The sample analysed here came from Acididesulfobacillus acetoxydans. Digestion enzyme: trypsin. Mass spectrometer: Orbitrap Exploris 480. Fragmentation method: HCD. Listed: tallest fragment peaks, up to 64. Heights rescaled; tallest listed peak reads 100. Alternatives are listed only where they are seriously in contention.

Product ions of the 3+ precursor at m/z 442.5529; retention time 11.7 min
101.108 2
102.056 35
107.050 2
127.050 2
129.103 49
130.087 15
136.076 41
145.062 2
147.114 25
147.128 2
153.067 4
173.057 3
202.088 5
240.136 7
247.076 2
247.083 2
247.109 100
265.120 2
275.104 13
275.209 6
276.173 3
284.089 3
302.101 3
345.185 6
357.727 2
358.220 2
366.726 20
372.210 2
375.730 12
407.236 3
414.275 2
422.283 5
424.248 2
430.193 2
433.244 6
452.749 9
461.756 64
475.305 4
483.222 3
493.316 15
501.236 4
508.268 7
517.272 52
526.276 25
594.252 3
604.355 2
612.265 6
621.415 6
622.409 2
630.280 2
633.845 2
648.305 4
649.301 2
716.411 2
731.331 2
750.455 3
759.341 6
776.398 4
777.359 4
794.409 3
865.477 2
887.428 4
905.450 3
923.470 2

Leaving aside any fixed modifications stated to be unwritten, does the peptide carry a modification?
Yes. Modification(s): cyclisation to pyroglutamate on the N-terminus.

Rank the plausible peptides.
[Gln->pyro-Glu]-QYEGDEKAFKK [very high, 99%]

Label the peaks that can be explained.
immonium K 101.108 | immonium E 102.056 | y1-H2O 129.103 | y1-NH3 130.087 | immonium Y 136.076 | internal GD-CO 145.062 | y1 147.114 | internal GD 173.057 | a2 247.109 | b2 275.104 | y2 275.209 | internal FK 276.173 | internal EGD-H2O 284.089 | internal EGD 302.101 | y6-H2O++ 366.726 | y6++ 375.730 | y3 422.283 | internal GDEK 430.193 | y7++ 433.244 | y8-H2O++ 452.749 | y8++ 461.756 | y4-H2O 475.305 | y4 493.316 | y9-H2O++ 517.272 | y9++ 526.276 | y5 621.415 | y6 750.455 | y7 865.477

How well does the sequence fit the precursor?
We calculate m/z 442.5506, so the error is +5.2 ppm.

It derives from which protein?
Adenylyl-sulfate reductase (DEACI_0465, A0A8S0XAH9), residues 329 to 339.